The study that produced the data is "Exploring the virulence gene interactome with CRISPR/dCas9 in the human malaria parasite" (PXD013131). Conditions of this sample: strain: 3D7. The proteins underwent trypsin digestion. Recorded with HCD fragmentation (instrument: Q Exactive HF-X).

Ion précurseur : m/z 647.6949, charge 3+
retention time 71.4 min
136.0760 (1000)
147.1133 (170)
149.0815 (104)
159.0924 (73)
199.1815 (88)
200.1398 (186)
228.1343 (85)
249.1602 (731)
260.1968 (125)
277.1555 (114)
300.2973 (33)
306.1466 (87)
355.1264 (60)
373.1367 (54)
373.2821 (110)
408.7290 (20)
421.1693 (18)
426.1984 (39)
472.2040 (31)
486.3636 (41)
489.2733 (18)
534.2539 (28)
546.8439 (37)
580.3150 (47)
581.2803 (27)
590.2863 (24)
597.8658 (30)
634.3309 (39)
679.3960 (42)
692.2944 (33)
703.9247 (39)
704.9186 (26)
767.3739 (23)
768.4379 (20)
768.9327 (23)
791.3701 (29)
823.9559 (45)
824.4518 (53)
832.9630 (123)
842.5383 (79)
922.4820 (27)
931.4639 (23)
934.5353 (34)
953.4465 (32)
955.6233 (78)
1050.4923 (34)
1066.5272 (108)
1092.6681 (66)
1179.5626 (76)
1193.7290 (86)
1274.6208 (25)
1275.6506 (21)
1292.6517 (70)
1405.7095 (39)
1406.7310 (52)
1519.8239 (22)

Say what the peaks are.
136.08 Imm-Y, 147.11 y1, 200.14 internal IN-28, 228.13 internal IN, 249.16 a2, 260.20 y2, 277.16 b2, 355.13 internal EEN-18, 373.14 internal EEN, 373.28 y3, 472.20 internal EENV, 486.36 y4, 546.84 y9^2+, 703.92 y12^2+, 768.44 y13^2+, 768.93 y13^2+ iso1, 823.96 y14-18^2+, 824.45 y14-17^2+, 832.96 y14^2+, 842.54 y7, 955.62 y8, 1193.73 y10

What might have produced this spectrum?
YIEENVTHINEIILLK 0.99

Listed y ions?
y1, y2, y3, y4, y7, y8, y9, y10, y12, y13 and y14.

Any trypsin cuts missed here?
There are none.

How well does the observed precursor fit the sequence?
Referenced to the computed m/z of 647.6946, the error is +0.5 ppm.

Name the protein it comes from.
Reticulocyte-binding protein homolog 2a (RH2a, Q8IDX6), residues 631 to 646; it is shared, with other genes numbering 1.